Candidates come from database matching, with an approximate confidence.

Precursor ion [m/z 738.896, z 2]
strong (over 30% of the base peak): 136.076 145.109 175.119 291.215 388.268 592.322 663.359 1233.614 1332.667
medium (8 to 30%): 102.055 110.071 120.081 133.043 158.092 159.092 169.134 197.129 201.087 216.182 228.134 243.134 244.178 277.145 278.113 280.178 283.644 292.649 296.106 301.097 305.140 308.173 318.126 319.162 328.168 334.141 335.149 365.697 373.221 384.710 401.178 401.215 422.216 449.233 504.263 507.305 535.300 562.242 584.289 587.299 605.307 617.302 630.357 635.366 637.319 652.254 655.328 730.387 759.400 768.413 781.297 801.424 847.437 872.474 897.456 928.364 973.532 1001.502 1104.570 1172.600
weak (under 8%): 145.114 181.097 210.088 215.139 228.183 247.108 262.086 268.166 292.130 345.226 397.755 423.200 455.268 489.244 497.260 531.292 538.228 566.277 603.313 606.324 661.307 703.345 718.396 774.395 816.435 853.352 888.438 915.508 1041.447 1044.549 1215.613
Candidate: [iTRAQ4plex]-VEMTLEVLNER (prob. 99%)
Explained intensity: 24%; Bonds covered: 8 of 10; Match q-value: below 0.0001; Protein match: Myoferlin (Myof, Q69ZN7); Protein's organism: Mus musculus; Order not shown by the fragments: L8-E10
What each peak is: 175.12 -> y1 | 145.11 -> cleaved tag | 1233.61 -> y10 | 373.22 -> b2 | 973.53 -> y8 | 1104.57 -> y9 | 730.39 -> p-NH3++ | 158.09 -> y1-NH3 | 847.44 -> b6 | 630.36 -> y5 | 244.18 -> b1 | 587.30 -> b4-H2O | 759.40 -> y6 | 504.26 -> b3 | 216.18 -> a1 | 102.06 -> immonium E | 605.31 -> b4 | 401.18 -> y3-NH3 | 531.29 -> y4 | 345.23 -> a2 | 718.40 -> b5 | 1215.61 -> y10-H2O

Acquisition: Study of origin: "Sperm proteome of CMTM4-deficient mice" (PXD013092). organism=Mus musculus. Sample conditions: material: sperm; itraq mix: Cmtm4 knockout and wild type. Proteins were digested with trypsin. Spectra from Q Exactive.